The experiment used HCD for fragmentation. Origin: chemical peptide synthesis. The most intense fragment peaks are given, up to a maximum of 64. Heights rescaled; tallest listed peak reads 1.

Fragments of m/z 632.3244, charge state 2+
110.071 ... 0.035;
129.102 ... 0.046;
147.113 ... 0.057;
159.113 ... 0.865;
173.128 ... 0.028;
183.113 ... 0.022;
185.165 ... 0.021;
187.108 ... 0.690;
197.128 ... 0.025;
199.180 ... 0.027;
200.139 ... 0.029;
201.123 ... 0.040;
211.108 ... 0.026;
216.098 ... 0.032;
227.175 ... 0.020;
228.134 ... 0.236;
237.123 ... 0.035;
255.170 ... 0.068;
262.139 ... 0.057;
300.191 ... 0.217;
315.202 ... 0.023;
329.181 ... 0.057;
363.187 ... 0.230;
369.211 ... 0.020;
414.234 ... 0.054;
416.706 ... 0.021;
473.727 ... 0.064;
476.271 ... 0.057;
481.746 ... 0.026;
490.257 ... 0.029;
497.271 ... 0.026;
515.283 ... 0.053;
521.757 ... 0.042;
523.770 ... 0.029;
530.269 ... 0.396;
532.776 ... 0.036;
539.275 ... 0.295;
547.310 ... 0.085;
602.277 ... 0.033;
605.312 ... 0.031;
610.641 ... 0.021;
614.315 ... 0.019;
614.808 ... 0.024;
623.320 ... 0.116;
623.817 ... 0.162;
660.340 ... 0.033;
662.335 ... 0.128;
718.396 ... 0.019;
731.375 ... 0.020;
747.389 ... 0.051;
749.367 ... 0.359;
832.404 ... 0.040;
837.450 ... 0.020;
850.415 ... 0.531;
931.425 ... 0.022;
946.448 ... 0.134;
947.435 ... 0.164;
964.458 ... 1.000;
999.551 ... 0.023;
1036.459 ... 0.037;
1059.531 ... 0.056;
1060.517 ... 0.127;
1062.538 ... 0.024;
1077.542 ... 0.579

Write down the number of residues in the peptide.
Length: 12 residues.

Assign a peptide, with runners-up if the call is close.
SVINTSDAITDK - 99%

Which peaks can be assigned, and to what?
129.102 y1-H2O
147.113 y1
159.113 a2
187.108 b2
200.139 int IN-CO
216.098 int NT
228.134 int IN
262.139 y2
300.191 b3
329.181 int INT
363.187 y3
414.234 b4
416.706 y8-H2O(2+)
473.727 y9-H2O(2+)
476.271 y4
497.271 b5-H2O
515.283 b5
530.269 y10-H2O(2+)
539.275 y10(2+)
547.310 y5
623.320 p-H2O(2+)
623.817 p-NH3(2+)
662.335 y6
749.367 y7
832.404 y8-H2O
850.415 y8
946.448 y9-H2O
947.435 y9-NH3
964.458 y9
1059.531 y10-H2O
1060.517 y10-NH3
1077.542 y10

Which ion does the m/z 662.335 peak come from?
m/z 662.335: y6, the last 6 residues (DAITDK), charge 1+.